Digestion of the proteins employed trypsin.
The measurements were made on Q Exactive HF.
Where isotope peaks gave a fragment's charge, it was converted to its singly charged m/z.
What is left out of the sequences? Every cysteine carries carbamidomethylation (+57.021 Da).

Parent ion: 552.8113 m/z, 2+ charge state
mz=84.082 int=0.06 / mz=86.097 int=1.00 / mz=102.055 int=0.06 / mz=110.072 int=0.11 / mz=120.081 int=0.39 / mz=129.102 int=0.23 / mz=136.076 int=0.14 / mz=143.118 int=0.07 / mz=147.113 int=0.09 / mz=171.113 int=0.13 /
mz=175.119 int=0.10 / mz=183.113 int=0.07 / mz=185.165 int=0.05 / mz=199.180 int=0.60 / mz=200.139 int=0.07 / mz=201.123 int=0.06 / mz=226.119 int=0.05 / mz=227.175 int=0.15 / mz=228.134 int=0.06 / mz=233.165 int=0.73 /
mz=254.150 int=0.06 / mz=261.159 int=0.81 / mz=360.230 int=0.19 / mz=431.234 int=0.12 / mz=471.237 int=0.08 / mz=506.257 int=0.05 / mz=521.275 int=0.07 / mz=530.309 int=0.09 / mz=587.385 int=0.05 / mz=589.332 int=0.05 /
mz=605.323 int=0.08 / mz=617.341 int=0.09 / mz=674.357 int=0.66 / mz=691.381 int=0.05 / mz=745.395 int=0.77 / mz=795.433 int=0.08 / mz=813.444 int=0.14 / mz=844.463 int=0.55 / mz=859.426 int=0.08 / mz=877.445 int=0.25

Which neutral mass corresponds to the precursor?
The neutral mass is 1103.608 Da, from (m/z − 1.00728) × 2.

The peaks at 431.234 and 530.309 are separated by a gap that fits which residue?
Difference 99.075, in line with valine (V) (residue mass 99.068).

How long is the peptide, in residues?
A total of 11 residues.

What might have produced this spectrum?
FLVAGSVAANR
Chance of being right: 99%
Alternative assignments: -

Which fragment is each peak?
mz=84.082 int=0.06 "none" / mz=86.097 int=1.00 "imm L/I" / mz=102.055 int=0.06 "none" / mz=110.072 int=0.11 "none" / mz=120.081 int=0.39 "imm F" / mz=129.102 int=0.23 "none" / mz=136.076 int=0.14 "none" / mz=143.118 int=0.07 "int. VA-CO" / mz=147.113 int=0.09 "none" / mz=171.113 int=0.13 "int. VA" /
mz=175.119 int=0.10 "y1+" / mz=183.113 int=0.07 "none" / mz=185.165 int=0.05 "none" / mz=199.180 int=0.60 "none" / mz=200.139 int=0.07 "none" / mz=201.123 int=0.06 "none" / mz=226.119 int=0.05 "none" / mz=227.175 int=0.15 "none" / mz=228.134 int=0.06 "int. VAG" / mz=233.165 int=0.73 "a2+" /
mz=254.150 int=0.06 "none" / mz=261.159 int=0.81 "b2+" / mz=360.230 int=0.19 "b3+" / mz=431.234 int=0.12 "y4+" / mz=471.237 int=0.08 "none" / mz=506.257 int=0.05 "none" / mz=521.275 int=0.07 "none" / mz=530.309 int=0.09 "y5+" / mz=587.385 int=0.05 "none" / mz=589.332 int=0.05 "none" /
mz=605.323 int=0.08 "none" / mz=617.341 int=0.09 "y6+" / mz=674.357 int=0.66 "y7+" / mz=691.381 int=0.05 "none" / mz=745.395 int=0.77 "y8+" / mz=795.433 int=0.08 "none" / mz=813.444 int=0.14 "none" / mz=844.463 int=0.55 "y9+" / mz=859.426 int=0.08 "none" / mz=877.445 int=0.25 "none"

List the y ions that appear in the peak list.
y1, y4, y5, y6, y7, y8 and y9.

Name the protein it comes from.
Similarity to chromosome condensation protein (Q9FHQ7), residues 121 to 131 (shared; other genes: 6).